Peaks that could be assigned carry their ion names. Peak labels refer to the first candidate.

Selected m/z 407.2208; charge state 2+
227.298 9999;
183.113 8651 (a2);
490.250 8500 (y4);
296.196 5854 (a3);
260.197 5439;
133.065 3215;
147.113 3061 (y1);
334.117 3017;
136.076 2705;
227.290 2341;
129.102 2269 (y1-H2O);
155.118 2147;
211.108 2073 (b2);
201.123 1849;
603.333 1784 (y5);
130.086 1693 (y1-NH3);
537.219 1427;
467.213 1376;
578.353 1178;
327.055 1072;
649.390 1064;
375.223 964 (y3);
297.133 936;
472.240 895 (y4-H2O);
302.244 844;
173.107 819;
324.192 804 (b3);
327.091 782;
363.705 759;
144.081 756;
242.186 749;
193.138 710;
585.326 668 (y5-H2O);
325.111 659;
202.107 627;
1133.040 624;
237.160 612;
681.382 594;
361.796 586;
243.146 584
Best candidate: [Acetyl]-APLDLDK
P(correct): 75%
Lower-ranked matches: [Acetyl]-APLDDLK, probability 25%
Two adjacent residues could be the other way round.
Neutral mass: 812.427 Da

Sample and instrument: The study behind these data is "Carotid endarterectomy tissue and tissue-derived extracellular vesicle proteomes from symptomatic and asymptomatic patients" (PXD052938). The sample material stems from Homo sapiens. enzyme=trypsin. The fragmentation method was HCD, and the measurements were made on Orbitrap Exploris 480.